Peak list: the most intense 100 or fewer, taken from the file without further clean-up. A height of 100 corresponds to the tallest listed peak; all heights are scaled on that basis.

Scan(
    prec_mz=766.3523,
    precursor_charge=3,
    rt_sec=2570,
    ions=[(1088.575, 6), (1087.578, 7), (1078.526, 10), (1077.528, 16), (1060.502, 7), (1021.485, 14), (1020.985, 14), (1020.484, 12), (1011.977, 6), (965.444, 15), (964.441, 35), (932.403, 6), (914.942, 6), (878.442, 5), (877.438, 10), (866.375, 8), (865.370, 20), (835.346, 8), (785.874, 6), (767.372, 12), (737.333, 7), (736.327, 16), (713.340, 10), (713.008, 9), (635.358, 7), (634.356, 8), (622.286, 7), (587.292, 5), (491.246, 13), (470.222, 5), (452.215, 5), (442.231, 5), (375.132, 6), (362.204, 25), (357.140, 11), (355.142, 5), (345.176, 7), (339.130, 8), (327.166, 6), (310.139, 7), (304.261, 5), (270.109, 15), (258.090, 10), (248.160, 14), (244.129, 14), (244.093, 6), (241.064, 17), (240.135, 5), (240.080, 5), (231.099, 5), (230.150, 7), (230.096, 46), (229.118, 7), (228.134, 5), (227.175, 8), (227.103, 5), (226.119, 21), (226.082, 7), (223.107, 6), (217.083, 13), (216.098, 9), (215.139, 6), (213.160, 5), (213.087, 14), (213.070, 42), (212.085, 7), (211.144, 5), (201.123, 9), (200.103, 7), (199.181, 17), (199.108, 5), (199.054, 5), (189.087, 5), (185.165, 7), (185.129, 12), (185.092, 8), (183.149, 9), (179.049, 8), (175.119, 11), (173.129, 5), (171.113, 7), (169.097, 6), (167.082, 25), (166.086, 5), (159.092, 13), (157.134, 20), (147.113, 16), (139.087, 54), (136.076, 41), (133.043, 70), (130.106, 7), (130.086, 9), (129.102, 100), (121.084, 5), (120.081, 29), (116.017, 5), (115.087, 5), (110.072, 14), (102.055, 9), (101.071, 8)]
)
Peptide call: C(cam)PPDGSLSYDKIVENMENTK
ID confidence: very high
Other candidates: n/a
Modifications: carbamidomethylation on C1
Molecular formula: C96H153N25O36S2
Precursor mass error: -0.0 ppm
Explained intensity: 51%
Bonds covered: 13 of 19
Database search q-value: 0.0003
Source protein: Uncharacterized protein (BOX15_Mlig031165g1, A0A267DNS2)
Residues: 45-64
Species: Macrostomum lignano
Observed mass: 2296.035 Da
Residues whose order the peaks leave open: D4-L7, S8-K11
What each peak is: {"102.055": "imm(E)", "129.102": "y1-H2O", "130.086": "y1-NH3", "130.106": "y1-H2O isotope", "133.043": "a1", "136.076": "imm(Y)", "147.113": "y1", "230.096": "a2", "230.150": "y2-H2O", "231.099": "a2 isotope", "240.080": "b2-H2O", "248.160": "y2", "258.090": "b2", "270.109": "int PDG", "310.139": "int PPD", "345.176": "y3-NH3", "355.142": "b3", "357.140": "int PDGS", "362.204": "y3", "375.132": "int ENM", "470.222": "int PDGSL", "491.246": "y4", "622.286": "y5", "713.008": "y19+++", "713.340": "y19+++ isotope", "736.327": "y6", "737.333": "y6 isotope", "785.874": "y13++", "865.370": "y7", "866.375": "y7 isotope", "964.441": "y8", "965.444": "y8 isotope", "1020.484": "y18++", "1020.985": "y18++ isotope", "1021.485": "y18++ 2nd isotope", "1060.502": "y9-NH3", "1077.528": "y9", "1078.526": "y9 isotope"}

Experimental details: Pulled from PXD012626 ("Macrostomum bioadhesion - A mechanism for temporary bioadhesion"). The material is from Macrostomum lignano. Recorded for this sample: strain: DV1. The proteins had been digested by trypsin. The instrument was Q Exactive, and the fragmentation method was HCD.